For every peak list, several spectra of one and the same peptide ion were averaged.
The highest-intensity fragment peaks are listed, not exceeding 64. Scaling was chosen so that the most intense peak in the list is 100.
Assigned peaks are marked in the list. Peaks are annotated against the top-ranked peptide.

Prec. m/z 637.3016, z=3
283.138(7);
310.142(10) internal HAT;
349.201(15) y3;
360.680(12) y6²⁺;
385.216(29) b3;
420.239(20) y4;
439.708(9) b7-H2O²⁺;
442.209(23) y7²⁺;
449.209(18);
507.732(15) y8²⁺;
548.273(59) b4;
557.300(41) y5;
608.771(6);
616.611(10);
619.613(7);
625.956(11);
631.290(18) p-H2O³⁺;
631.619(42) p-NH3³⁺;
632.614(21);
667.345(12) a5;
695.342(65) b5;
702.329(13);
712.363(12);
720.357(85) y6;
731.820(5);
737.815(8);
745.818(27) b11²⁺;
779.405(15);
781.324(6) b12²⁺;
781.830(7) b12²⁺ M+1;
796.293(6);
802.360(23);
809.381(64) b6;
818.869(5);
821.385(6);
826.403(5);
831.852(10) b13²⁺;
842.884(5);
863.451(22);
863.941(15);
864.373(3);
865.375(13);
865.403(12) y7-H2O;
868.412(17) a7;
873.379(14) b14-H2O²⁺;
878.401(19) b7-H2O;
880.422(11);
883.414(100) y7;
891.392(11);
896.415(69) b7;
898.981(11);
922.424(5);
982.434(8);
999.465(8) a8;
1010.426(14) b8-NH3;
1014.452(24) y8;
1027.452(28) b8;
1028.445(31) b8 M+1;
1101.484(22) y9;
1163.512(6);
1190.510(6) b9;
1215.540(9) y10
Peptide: RLDYFNSMYYHATTK
ID confidence: 0.99
Formula: C87H124N22O25S
Calculated monoisotopic mass: 1908.8829 Da
Bond coverage: 11 of 14
Order not shown by the fragments: R1-D3, T14-K15

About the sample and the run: The analysed material came from Zea mays. The fragmentation method was CID.